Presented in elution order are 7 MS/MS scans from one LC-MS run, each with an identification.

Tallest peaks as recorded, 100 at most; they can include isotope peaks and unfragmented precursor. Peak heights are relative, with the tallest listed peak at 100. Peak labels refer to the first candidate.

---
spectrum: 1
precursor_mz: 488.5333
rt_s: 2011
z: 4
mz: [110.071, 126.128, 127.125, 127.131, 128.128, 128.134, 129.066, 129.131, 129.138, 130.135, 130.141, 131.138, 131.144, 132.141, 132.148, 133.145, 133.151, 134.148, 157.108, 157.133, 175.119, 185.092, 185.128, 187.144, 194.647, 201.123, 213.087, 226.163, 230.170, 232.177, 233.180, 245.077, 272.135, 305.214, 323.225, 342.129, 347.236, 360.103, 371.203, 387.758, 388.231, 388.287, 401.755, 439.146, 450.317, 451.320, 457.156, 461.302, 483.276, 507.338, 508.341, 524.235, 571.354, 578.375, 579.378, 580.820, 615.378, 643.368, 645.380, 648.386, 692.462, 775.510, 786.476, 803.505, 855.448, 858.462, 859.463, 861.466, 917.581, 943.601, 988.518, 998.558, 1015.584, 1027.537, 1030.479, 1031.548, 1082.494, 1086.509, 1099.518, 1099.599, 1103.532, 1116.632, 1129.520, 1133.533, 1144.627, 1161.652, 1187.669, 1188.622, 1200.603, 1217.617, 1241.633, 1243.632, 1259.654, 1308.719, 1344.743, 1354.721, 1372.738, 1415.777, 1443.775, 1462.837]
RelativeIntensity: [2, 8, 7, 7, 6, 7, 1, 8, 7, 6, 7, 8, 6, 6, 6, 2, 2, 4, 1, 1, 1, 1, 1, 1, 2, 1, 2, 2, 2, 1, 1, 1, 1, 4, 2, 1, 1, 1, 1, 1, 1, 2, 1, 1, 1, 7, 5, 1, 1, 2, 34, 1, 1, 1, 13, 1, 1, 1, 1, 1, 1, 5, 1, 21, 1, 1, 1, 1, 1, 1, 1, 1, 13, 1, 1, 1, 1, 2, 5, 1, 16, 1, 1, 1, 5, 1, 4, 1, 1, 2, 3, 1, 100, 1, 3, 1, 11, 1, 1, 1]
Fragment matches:
m/z 451.320: y1
m/z 226.163: y1^2
m/z 508.341: y2
m/z 579.378: y3
m/z 692.462: y4
m/z 272.135: b2
m/z 371.203: b3
m/z 803.505: b4
m/z 1015.584: b6
m/z 1144.627: b7
m/z 1259.654: b8
m/z 1372.738: b9
m/z 1443.775: b10
m/z 786.476: b4-NH3
m/z 998.558: b6-NH3
m/z 1241.633: b8-H2O
m/z 1354.721: b9-H2O
m/z 775.510: a4
m/z 1116.632: a7
m/z 1344.743: a9
m/z 1415.777: a10
m/z 129.066: int. AG
m/z 157.133: int. LA-CO
m/z 185.092: int. PD-CO
m/z 185.128: int. LA
m/z 213.087: int. PD
m/z 245.077: int. DE
m/z 342.129: int. PDE
m/z 360.103: int. DED
m/z 457.156: int. PDED
m/z 305.214: tag ion
m/z 126.128: reporter ion
m/z 127.125: reporter ion
m/z 127.131: reporter ion
m/z 128.128: reporter ion
m/z 128.134: reporter ion
m/z 129.131: reporter ion
m/z 129.138: reporter ion
m/z 130.135: reporter ion
m/z 130.141: reporter ion
m/z 131.138: reporter ion
m/z 131.144: reporter ion
m/z 132.141: reporter ion
m/z 132.148: reporter ion
m/z 133.145: reporter ion
m/z 133.151: reporter ion
m/z 134.148: reporter ion
Proposed peptide: RDVK(+304.21)PDEDLAGK(+304.21) (0.99)
Formula: C72[13C]14H145N19[15N]4O27 | Error: +0.5 ppm

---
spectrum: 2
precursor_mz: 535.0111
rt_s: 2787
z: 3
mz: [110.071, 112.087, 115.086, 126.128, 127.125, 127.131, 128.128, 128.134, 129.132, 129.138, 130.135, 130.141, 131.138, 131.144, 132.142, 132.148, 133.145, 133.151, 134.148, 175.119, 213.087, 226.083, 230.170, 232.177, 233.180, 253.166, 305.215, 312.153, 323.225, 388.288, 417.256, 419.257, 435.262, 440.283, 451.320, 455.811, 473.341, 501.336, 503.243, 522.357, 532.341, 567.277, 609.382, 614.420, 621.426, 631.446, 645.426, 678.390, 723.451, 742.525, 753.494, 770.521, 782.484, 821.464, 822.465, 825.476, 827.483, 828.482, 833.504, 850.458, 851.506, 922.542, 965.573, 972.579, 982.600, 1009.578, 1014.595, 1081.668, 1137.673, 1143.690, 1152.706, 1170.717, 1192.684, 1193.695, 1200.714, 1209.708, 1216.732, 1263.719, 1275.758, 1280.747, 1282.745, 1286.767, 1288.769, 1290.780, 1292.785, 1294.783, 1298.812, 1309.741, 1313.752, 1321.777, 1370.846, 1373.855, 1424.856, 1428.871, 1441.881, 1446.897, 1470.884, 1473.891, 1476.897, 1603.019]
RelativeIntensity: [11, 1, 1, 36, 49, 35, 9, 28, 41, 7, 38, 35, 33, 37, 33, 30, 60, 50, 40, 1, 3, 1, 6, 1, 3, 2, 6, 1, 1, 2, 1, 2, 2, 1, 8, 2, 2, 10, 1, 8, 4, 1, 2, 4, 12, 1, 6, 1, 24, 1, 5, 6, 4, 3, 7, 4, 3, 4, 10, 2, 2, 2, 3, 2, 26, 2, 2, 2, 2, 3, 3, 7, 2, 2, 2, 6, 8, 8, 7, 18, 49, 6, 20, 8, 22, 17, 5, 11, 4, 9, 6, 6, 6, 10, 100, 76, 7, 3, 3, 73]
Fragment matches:
m/z 451.320: y1
m/z 522.357: y2
m/z 621.426: y3
m/z 833.504: y5
m/z 417.256: y5^2
m/z 501.336: b2
m/z 614.420: b3
m/z 770.521: b4
m/z 982.600: b6
m/z 1081.668: b7
m/z 1152.706: b8
m/z 253.166: y2-NH3^2
m/z 972.579: y6-NH3
m/z 753.494: b4-NH3
m/z 965.573: b6-NH3
m/z 473.341: a2
m/z 742.525: a4
m/z 1603.019: precursor
m/z 112.087: imm R-NH3
m/z 305.215: tag ion
m/z 126.128: reporter ion
m/z 127.125: reporter ion
m/z 127.131: reporter ion
m/z 128.128: reporter ion
m/z 128.134: reporter ion
m/z 129.132: reporter ion
m/z 129.138: reporter ion
m/z 130.135: reporter ion
m/z 130.141: reporter ion
m/z 131.138: reporter ion
m/z 131.144: reporter ion
m/z 132.142: reporter ion
m/z 132.148: reporter ion
m/z 133.145: reporter ion
m/z 133.151: reporter ion
m/z 134.148: reporter ion
Proposed peptide: (+304.21)-PVIRPDVAK(+304.21) (0.85); or something else (0.15)
Formula: C61[13C]14H129N15[15N]4O18 | Error: +0.0 ppm | Termini: one end was not made by the enzyme

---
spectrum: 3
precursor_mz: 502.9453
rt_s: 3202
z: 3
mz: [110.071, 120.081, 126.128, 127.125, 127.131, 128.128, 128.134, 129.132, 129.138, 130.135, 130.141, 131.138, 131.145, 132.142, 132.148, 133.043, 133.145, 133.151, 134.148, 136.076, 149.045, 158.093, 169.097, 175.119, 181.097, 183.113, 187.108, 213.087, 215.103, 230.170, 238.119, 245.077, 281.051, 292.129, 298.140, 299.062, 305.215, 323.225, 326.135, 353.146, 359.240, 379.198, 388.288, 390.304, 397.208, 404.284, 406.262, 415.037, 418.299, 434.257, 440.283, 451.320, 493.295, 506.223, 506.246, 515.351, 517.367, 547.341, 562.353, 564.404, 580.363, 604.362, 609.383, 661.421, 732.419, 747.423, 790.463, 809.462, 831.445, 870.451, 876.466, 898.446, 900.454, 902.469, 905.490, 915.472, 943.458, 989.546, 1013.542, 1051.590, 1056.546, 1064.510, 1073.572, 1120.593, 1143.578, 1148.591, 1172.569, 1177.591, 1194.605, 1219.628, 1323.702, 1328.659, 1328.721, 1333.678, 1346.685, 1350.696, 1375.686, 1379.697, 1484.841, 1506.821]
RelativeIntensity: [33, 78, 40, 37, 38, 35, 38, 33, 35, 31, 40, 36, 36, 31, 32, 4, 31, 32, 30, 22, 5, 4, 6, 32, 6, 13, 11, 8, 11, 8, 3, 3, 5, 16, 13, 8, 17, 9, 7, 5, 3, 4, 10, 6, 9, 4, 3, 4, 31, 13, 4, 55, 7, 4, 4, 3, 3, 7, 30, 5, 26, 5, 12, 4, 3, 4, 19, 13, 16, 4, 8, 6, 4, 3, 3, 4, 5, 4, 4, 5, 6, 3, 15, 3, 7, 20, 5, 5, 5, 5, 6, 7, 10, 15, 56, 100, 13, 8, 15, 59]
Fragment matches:
m/z 175.119: y1
m/z 359.240: y3
m/z 609.383: y5
m/z 831.445: y7
m/z 1073.572: y9
m/z 434.257: b1
m/z 547.341: b2
m/z 747.423: b4
m/z 898.446: b5
m/z 1148.591: b7
m/z 1219.628: b8
m/z 158.093: y1-NH3
m/z 943.458: y8-NH3
m/z 1056.546: y9-NH3
m/z 406.262: a1
m/z 870.451: a5
m/z 1120.593: a7
m/z 1506.821: precursor
m/z 110.071: imm H
m/z 305.215: tag ion
m/z 126.128: reporter ion
m/z 127.125: reporter ion
m/z 127.131: reporter ion
m/z 128.128: reporter ion
m/z 128.134: reporter ion
m/z 129.132: reporter ion
m/z 129.138: reporter ion
m/z 130.135: reporter ion
m/z 130.141: reporter ion
m/z 131.138: reporter ion
m/z 131.145: reporter ion
m/z 132.142: reporter ion
m/z 132.148: reporter ion
m/z 133.145: reporter ion
m/z 133.151: reporter ion
m/z 134.148: reporter ion
Proposed peptide: (+304.21)-EIEAEIHALR and a sodium ion in place of a proton (+21.982 Da), position not fixed by the fragments (0.90)

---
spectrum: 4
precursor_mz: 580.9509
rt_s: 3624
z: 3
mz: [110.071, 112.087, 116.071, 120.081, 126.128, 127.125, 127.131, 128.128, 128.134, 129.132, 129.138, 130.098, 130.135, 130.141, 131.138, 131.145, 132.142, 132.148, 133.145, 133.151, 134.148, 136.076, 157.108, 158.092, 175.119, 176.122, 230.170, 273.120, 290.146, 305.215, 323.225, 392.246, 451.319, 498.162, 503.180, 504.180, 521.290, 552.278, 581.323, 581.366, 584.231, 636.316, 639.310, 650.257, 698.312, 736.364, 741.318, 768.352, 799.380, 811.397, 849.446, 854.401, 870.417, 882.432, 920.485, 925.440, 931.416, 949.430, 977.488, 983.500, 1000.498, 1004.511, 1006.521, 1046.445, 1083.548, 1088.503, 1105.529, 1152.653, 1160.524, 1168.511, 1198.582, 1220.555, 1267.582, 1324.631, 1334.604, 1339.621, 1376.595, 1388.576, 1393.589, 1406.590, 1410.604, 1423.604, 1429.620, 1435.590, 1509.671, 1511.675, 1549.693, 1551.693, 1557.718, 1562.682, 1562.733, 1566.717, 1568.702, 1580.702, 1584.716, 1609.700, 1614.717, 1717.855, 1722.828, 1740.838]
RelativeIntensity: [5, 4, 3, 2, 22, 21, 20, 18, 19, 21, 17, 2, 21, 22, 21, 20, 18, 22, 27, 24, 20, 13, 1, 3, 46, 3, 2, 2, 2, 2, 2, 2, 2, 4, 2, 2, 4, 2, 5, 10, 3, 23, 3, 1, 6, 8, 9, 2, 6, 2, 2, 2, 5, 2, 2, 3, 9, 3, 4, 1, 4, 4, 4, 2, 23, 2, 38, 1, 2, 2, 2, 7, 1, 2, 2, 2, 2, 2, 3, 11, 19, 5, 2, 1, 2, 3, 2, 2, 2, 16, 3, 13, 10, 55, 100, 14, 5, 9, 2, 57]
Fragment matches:
m/z 175.119: y1
m/z 290.146: y2
m/z 552.278: y4
m/z 639.310: y5
m/z 736.364: y6
m/z 849.446: y7
m/z 920.485: y8
m/z 1083.548: y9
m/z 1220.555: y10
m/z 392.246: b1
m/z 521.290: b2
m/z 1566.717: b11
m/z 157.108: y1-H2O
m/z 158.092: y1-NH3
m/z 273.120: y2-NH3
m/z 1740.838: precursor
m/z 112.087: imm R-NH3
m/z 136.076: imm Y
m/z 305.215: tag ion
m/z 126.128: reporter ion
m/z 127.125: reporter ion
m/z 127.131: reporter ion
m/z 128.128: reporter ion
m/z 128.134: reporter ion
m/z 129.132: reporter ion
m/z 129.138: reporter ion
m/z 130.135: reporter ion
m/z 130.141: reporter ion
m/z 131.138: reporter ion
m/z 131.145: reporter ion
m/z 132.142: reporter ion
m/z 132.148: reporter ion
m/z 133.145: reporter ion
m/z 133.151: reporter ion
m/z 134.148: reporter ion
m/z 176.122: y1 isotope
Proposed peptide: (+304.21)-SEDYALPSYVDR, carrying a sodium ion in place of a proton (+21.982 Da) at an undetermined site (0.90)

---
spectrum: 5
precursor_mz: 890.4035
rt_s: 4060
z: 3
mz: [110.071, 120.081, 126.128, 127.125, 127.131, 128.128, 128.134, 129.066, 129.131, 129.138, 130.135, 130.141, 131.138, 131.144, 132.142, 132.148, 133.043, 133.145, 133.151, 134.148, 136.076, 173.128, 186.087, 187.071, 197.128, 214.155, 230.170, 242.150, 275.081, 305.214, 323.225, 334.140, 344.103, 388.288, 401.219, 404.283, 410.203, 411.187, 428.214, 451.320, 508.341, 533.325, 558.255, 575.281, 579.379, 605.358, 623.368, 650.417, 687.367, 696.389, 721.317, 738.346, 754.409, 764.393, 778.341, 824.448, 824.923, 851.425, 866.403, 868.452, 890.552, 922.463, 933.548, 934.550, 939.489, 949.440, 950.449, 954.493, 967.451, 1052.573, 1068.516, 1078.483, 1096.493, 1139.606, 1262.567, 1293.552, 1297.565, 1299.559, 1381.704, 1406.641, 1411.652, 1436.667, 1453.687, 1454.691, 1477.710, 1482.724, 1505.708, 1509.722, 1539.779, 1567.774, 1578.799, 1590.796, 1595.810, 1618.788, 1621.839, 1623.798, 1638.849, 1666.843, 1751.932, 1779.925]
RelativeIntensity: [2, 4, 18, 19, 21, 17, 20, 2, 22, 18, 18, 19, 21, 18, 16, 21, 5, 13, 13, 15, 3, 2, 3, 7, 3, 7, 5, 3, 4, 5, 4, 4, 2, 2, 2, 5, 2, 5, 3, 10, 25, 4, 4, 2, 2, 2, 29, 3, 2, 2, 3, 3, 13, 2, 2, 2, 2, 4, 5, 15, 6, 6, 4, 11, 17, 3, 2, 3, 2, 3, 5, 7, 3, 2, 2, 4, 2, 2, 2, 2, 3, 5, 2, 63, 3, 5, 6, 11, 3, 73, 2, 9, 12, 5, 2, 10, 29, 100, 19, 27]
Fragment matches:
m/z 451.320: y1
m/z 508.341: y2
m/z 623.368: y3
m/z 754.409: y4
m/z 868.452: y5
m/z 939.489: y6
m/z 1052.573: y7
m/z 1139.606: y8
m/z 242.150: b2
m/z 428.214: b4
m/z 575.281: b5
m/z 738.346: b6
m/z 866.403: b8
m/z 967.451: b9
m/z 1096.493: b10
m/z 605.358: y3-H2O
m/z 851.425: y5-NH3
m/z 922.463: y6-NH3
m/z 1262.567: y20-NH3^2
m/z 410.203: b4-H2O
m/z 411.187: b4-NH3
m/z 558.255: b5-NH3
m/z 721.317: b6-NH3
m/z 778.341: b7-NH3
m/z 949.440: b9-H2O
m/z 1078.483: b10-H2O
m/z 214.155: a2
m/z 334.140: int. GEF
m/z 120.081: imm F
m/z 133.043: imm C(cam)
m/z 136.076: imm Y
m/z 305.214: tag ion
m/z 126.128: reporter ion
m/z 127.125: reporter ion
m/z 127.131: reporter ion
m/z 128.128: reporter ion
m/z 128.134: reporter ion
m/z 129.131: reporter ion
m/z 129.138: reporter ion
m/z 130.135: reporter ion
m/z 130.141: reporter ion
m/z 131.138: reporter ion
m/z 131.144: reporter ion
m/z 132.142: reporter ion
m/z 132.148: reporter ion
m/z 133.145: reporter ion
m/z 133.151: reporter ion
m/z 134.148: reporter ion
m/z 950.449: b9-H2O isotope
Proposed peptide: QIGEFYGATEC(+57.02)NC(+57.02)SIANMDGK(+304.21) (0.99)
Formula: C105[13C]7H174N28[15N]2O39S3 | Error: -0.2 ppm

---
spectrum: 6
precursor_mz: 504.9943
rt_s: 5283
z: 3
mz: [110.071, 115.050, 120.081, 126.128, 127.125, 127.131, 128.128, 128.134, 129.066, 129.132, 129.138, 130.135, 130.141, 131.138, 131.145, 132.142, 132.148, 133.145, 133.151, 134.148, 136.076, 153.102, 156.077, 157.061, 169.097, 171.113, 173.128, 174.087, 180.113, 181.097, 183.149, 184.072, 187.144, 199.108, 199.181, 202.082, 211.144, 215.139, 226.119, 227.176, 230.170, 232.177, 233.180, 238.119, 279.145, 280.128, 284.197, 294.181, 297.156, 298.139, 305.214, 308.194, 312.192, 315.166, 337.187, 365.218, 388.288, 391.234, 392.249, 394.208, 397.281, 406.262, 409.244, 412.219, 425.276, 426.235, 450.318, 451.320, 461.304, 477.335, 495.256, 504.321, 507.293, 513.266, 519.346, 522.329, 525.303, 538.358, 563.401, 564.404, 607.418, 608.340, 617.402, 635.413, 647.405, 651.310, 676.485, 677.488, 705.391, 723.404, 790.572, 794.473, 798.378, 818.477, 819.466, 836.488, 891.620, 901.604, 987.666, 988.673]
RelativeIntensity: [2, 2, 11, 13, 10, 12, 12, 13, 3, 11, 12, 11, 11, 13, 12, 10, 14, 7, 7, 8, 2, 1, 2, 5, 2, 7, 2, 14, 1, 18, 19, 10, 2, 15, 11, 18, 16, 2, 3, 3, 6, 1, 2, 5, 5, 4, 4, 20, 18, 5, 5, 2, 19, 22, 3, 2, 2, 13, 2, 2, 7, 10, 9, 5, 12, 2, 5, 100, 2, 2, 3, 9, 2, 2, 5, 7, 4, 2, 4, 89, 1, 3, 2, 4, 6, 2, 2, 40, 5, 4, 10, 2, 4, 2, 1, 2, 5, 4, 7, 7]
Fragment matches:
m/z 451.320: y1
m/z 564.404: y2
m/z 677.488: y3
m/z 790.572: y4
m/z 891.620: y5
m/z 202.082: b2
m/z 315.166: b3
m/z 412.219: b4
m/z 525.303: b5
m/z 723.404: b7
m/z 836.488: b8
m/z 184.072: b2-H2O
m/z 297.156: b3-H2O
m/z 298.139: b3-NH3
m/z 394.208: b4-H2O
m/z 507.293: b5-H2O
m/z 705.391: b7-H2O
m/z 818.477: b8-H2O
m/z 819.466: b8-NH3
m/z 174.087: a2
m/z 171.113: int. PT-CO
m/z 181.097: int. PT-H2O
m/z 183.149: int. IP-CO
m/z 187.144: int. TI-CO
m/z 199.108: int. PT
m/z 199.181: int. II-CO
m/z 211.144: int. IP
m/z 215.139: int. TI
m/z 227.176: int. II
m/z 294.181: int. IPT-H2O
m/z 308.194: int. PIP
m/z 312.192: int. IPT
m/z 409.244: int. PIPT
m/z 425.276: int. IPTI
m/z 522.329: int. PIPTI
m/z 538.358: int. PTIII
m/z 635.413: int. PIPTII
m/z 305.214: tag ion
m/z 126.128: reporter ion
m/z 127.125: reporter ion
m/z 127.131: reporter ion
m/z 128.128: reporter ion
m/z 128.134: reporter ion
m/z 129.132: reporter ion
m/z 129.138: reporter ion
m/z 130.135: reporter ion
m/z 130.141: reporter ion
m/z 131.138: reporter ion
m/z 131.145: reporter ion
m/z 132.142: reporter ion
m/z 132.148: reporter ion
m/z 133.145: reporter ion
m/z 133.151: reporter ion
m/z 134.148: reporter ion
Proposed peptide: NSIPIPTIIIK(+304.21) (0.99)
Formula: C65[13C]7H126N14[15N]2O18 | Error: -0.1 ppm

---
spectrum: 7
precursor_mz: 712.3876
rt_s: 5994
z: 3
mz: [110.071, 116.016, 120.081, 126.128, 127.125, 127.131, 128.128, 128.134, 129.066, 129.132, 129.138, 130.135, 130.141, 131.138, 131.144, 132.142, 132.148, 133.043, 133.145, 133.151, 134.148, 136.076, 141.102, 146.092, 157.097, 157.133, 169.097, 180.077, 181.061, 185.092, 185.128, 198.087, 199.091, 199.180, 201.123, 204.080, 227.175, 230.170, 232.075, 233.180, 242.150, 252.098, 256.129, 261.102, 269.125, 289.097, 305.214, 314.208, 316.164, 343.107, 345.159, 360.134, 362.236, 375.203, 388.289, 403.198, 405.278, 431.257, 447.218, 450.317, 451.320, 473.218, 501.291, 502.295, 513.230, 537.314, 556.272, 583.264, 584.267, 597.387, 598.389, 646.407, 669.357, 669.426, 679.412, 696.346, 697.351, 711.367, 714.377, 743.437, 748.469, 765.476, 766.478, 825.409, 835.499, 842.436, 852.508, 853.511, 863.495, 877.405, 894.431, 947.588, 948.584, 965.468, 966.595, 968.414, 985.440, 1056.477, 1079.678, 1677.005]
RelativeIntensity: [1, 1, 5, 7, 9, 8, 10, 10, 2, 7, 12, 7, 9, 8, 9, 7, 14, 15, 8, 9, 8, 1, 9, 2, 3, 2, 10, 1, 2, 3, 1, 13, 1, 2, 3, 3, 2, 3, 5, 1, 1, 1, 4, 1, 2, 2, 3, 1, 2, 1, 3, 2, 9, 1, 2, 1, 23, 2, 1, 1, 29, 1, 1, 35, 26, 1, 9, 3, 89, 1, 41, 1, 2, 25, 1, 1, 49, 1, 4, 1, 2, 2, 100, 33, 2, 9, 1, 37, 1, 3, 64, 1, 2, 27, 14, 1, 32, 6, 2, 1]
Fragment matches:
m/z 451.320: y1
m/z 598.389: y2
m/z 669.426: y3
m/z 766.478: y4
m/z 853.511: y5
m/z 966.595: y6
m/z 1079.678: y7
m/z 362.236: b1
m/z 513.230: b2
m/z 584.267: b3
m/z 697.351: b4
m/z 825.409: b5
m/z 985.440: b6
m/z 1056.477: b7
m/z 748.469: y4-H2O
m/z 835.499: y5-H2O
m/z 948.584: y6-H2O
m/z 968.414: b6-NH3
m/z 556.272: a3
m/z 669.357: a4
m/z 141.102: int. PA-CO
m/z 157.097: int. SP-CO
m/z 157.133: int. AL-CO
m/z 169.097: int. PA
m/z 185.092: int. SP
m/z 185.128: int. AL
m/z 199.180: int. IL-CO
m/z 201.123: int. LS
m/z 204.080: int. C(+57.02)A-CO
m/z 227.175: int. IL
m/z 232.075: int. C(+57.02)A
m/z 242.150: int. LQ
m/z 256.129: int. SPA
m/z 261.102: int. QC(+57.02)-CO
m/z 289.097: int. QC(+57.02)
m/z 314.208: int. ILS
m/z 316.164: int. PAF
m/z 345.159: int. C(+57.02)AI
m/z 360.134: int. QC(+57.02)A
m/z 403.198: int. SPAF
m/z 473.218: int. ALQC(+57.02)
m/z 120.081: imm F
m/z 133.043: imm C(cam)
m/z 305.214: tag ion
m/z 126.128: reporter ion
m/z 127.125: reporter ion
m/z 127.131: reporter ion
m/z 128.128: reporter ion
m/z 128.134: reporter ion
m/z 129.132: reporter ion
m/z 129.138: reporter ion
m/z 130.135: reporter ion
m/z 130.141: reporter ion
m/z 131.138: reporter ion
m/z 131.144: reporter ion
m/z 132.142: reporter ion
m/z 132.148: reporter ion
m/z 133.145: reporter ion
m/z 133.151: reporter ion
m/z 134.148: reporter ion
Proposed peptide: (+304.21)-GC(+47.98)ALQC(+57.02)AILSPAFK(+304.21) (0.90)
Formula: C81[13C]14H157N19[15N]4O27S2 | Error: -0.1 ppm

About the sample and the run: The biological material was derived from Rattus norvegicus. Recorded for this sample: material: hippocampus; time: young adult (8 weeks old at start); tmt mix: ethanol gavage and water gavage rats; fraction: 13. Protease for the digest: trypsin. Measured on Q Exactive HF.